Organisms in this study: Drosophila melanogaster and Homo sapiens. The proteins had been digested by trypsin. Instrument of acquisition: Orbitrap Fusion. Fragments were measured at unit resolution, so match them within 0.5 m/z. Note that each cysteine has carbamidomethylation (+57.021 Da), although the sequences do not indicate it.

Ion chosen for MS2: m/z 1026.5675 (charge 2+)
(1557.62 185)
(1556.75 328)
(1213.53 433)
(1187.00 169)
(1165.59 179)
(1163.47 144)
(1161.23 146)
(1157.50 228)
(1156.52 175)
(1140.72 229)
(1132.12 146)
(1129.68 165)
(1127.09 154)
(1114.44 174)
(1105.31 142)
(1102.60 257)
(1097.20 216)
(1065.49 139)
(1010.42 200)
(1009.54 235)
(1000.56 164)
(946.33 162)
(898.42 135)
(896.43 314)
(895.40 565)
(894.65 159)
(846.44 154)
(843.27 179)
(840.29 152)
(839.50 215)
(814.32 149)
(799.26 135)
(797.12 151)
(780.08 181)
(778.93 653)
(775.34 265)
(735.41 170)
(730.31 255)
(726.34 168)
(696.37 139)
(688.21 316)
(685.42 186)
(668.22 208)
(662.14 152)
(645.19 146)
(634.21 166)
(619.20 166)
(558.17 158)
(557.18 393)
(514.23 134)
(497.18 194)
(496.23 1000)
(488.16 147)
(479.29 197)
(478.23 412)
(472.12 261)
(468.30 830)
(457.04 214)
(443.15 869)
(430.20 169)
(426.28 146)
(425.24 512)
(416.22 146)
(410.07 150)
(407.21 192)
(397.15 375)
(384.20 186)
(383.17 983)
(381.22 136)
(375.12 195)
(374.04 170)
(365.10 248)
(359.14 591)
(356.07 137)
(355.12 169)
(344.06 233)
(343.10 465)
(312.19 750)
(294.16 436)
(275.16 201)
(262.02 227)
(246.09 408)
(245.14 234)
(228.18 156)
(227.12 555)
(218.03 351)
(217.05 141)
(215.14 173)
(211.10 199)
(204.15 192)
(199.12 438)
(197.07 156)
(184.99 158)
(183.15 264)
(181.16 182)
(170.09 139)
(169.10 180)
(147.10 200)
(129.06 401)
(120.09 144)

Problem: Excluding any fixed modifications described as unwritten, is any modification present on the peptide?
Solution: No, none to report.

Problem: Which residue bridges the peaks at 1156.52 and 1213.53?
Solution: Observed difference: 57.01. Matching residue: glycine (G). Residue mass: 57.02.

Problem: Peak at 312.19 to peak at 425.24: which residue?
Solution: Delta = 113.05; match: leucine or isoleucine (L/I) (residue mass 113.08).

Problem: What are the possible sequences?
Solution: LPTLAPFVGFNPLQNPAAGK
Chance of being right: 99%

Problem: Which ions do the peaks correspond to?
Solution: {"147.10": "y1", "204.15": "y2", "275.16": "y3", "443.15": "y5", "557.18": "y6", "685.42": "y7", "895.40": "y9", "1009.54": "y10", "1156.52": "y11", "1213.53": "y12", "730.31": "y14++", "1556.75": "y15", "778.93": "y15++", "814.32": "y16++", "211.10": "b2", "312.19": "b3", "425.24": "b4", "496.23": "b5", "839.50": "b8", "1157.50": "b11", "129.06": "y1-H2O", "668.22": "y7-NH3", "294.16": "b3-H2O", "407.21": "b4-H2O", "478.23": "b5-H2O", "183.15": "a2", "397.15": "a4", "120.09": "F immonium", "426.28": "b4 M+1", "497.18": "b5 M+1", "558.17": "y6 M+1", "1557.62": "y15 M+1"}